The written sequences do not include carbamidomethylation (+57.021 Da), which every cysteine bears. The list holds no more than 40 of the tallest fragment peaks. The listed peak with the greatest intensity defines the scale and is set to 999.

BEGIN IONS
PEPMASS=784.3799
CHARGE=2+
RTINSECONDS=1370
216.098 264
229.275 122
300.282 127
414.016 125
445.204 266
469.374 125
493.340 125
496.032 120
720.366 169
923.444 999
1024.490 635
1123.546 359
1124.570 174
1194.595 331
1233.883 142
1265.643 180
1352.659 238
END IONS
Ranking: {"SQSAAVTPSSTTSSTR": 0.90}
Mods: none | Precursor mass error: -2.1 ppm | Matched intensity: 73% | Backbone bonds with an ion: 6 of 15 | Organism: Homo sapiens | Observed mass: 1566.745 Da
Peak assignments:
923.444 → y9
1024.490 → y10
1123.546 → y11
1194.595 → y12
1265.643 → y13
1352.659 → y14
216.098 → b2
445.204 → b5

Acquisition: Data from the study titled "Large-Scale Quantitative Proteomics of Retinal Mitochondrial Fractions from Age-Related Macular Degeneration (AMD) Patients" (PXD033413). Taxon: Homo sapiens. Conditions of this sample: material: retinal pigment epithelium, organelle-enriched fraction; clinical group: early AMD (Minnesota Grading System stage 2). Digestion enzyme: trypsin. Instrument: Orbitrap Fusion Lumos.